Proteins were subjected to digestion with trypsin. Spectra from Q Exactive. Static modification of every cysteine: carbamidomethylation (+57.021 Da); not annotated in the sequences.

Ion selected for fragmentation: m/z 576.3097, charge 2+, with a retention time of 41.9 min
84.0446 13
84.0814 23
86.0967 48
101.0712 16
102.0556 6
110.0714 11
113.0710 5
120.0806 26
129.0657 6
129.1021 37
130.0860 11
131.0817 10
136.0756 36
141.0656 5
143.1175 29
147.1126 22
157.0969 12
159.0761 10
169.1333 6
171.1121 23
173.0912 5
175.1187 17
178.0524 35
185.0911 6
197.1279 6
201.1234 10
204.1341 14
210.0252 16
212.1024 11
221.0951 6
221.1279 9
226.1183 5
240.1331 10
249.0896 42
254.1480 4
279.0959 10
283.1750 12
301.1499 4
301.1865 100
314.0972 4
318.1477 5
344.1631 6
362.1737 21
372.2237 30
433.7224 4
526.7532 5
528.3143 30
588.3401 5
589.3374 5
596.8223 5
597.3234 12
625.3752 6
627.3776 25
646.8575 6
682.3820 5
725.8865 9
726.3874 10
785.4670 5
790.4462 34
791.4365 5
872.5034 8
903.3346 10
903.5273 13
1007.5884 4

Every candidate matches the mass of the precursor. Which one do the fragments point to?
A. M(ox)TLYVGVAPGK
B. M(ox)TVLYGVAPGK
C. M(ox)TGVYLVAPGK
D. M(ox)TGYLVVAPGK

A, that is, M(ox)TLYVGVAPGK. Looking at matched b and y ions, we get 10 for A, 7 for B, 6 for C and 6 for D.

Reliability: 99%
Fragment annotation: imm(K-NH3) = 84.08, imm(L/I) = 86.10, y1-H2O = 129.10, y1-NH3 = 130.09, imm(Y) = 136.08, internal VA-CO = 143.12, y1 = 147.11, internal VG = 157.10, internal VA = 171.11, b2-CH4SO = 185.09, y2 = 204.13, a2 = 221.10, internal APG = 226.12, b2 = 249.09, y3-H2O = 283.18, y3 = 301.19, b3-H2O = 344.16, b3 = 362.17, y4 = 372.22, y6 = 528.31, y7 = 627.38, y8 = 790.45, y9 = 903.53